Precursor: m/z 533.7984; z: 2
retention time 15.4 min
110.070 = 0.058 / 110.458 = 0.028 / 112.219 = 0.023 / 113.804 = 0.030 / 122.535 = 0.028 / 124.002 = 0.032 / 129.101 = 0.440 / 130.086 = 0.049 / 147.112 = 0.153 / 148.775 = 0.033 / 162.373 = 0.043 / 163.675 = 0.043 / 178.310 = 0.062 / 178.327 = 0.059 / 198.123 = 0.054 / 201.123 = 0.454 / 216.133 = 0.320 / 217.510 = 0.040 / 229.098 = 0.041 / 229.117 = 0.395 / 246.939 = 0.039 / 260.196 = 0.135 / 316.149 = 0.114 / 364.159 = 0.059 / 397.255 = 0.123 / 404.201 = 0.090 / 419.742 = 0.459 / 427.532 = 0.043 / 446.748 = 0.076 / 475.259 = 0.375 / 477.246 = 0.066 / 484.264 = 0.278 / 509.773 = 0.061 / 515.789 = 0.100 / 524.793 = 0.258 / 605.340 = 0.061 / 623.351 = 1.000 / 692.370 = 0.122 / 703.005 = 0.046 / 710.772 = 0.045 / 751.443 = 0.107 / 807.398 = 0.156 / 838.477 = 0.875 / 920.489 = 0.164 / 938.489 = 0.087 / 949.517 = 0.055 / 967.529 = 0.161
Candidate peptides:
  VESKPEHLK: tentative, 50%
  VESKPEHIK: tentative, 50%
I/L variants: identical fragment masses.
Ions assigned (first sequence): 110.07 H immonium, 129.10 y1-18, 130.09 y1-17, 147.11 y1, 198.12 internal SK-18, 201.12 a2, 216.13 internal SK, 229.12 b2, 260.20 y2, 316.15 b3, 364.16 internal PEH, 397.26 y3, 404.20 b7^2, 419.74 y7^2, 475.26 y8-18^2, 477.25 internal PEHL, 484.26 y8^2, 524.79 parent-18^2, 605.34 y5-18, 623.35 y5, 751.44 y6, 807.40 b7, 838.48 y7, 920.49 b8, 949.52 y8-18, 967.53 y8

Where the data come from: Species in the dataset: Yarrowia lipolytica and Rhodotorula toruloides. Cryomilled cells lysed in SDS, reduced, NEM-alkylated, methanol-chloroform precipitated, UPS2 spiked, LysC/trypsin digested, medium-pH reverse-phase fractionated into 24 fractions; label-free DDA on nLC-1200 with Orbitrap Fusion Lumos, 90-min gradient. Recorded for this sample: strain: IFO0880; material: cells; method: label-free data-dependent acquisition, Orbitrap Fusion Lumos. Digestion was done with trypsin. These are HCD spectra.